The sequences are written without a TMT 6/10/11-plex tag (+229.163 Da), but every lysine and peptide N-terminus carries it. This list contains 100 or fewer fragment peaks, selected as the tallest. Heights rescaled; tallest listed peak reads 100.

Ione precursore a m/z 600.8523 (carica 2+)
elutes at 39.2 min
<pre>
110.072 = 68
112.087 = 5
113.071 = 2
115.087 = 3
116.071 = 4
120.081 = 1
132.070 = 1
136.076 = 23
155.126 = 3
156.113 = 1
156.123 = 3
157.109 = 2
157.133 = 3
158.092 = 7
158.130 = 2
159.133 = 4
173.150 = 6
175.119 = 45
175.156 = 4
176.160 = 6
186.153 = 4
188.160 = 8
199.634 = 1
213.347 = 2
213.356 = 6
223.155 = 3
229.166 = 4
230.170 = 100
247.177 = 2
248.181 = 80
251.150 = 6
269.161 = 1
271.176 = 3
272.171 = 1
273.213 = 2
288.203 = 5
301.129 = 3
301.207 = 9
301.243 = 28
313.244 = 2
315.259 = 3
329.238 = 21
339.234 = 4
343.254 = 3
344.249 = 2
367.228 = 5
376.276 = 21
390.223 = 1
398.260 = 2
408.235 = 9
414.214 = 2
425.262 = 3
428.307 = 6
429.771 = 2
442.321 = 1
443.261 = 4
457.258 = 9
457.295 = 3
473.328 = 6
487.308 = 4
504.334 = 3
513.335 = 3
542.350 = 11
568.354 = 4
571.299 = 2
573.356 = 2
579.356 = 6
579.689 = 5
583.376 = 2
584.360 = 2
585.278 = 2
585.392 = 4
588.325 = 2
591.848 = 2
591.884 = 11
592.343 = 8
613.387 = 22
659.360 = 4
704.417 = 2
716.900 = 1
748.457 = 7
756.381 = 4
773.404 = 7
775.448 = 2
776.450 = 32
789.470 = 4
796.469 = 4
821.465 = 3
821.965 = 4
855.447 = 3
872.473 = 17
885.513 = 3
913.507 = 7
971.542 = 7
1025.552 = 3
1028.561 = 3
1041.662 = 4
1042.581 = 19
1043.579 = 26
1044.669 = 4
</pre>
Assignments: y1 +R 175.119, y2 +L 288.203, y3 +H 425.262, y4 +Y 588.325, y5 +A 659.360, y6 +N 773.404, y7 +V 872.473, b1 +V 329.238, b2 +V 428.307, b3 +N 542.350, b4 +A 613.387, b5 +Y 776.450, b6 +H 913.507, b6++ 457.258, y1-H2O 157.109, y1-NH3 158.092, y2-NH3 271.176, y3-NH3 408.235, y4-NH3 571.299, y6-NH3 756.381, y7-NH3 855.447, a1 301.243, a4 585.392, a5 748.457, a6 885.513, precursor-H2O++ 591.848, precursor-NH3++ 592.343, int HL-CO 223.155, int HL 251.150, int YH 301.129, int YHL 414.214, imm. H 110.072, imm. R-NH3 112.087, imm. Y 136.076, cleaved tag 230.170
Suggested sequence: VVNAYHLR, 99%
PTMs: only the fixed ones
Calculated mass: 1199.6978 Da
Error: -6.4 ppm
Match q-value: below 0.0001
Protein's organism: Equus caballus
Precursor neutral mass: 1199.690 Da
Order not shown by the fragments: none

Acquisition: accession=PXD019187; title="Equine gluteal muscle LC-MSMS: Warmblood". Sample source (organism): Equus caballus. Recorded for this sample: strain: Warmblood; material: gluteus medius muscle; mixed groups: myofibrillar myopathy and control horses in one TMT10 set; extract: RIPA buffer protein extract, tryptic peptides. Proteolysis: trypsin. Instrument = Q Exactive HF.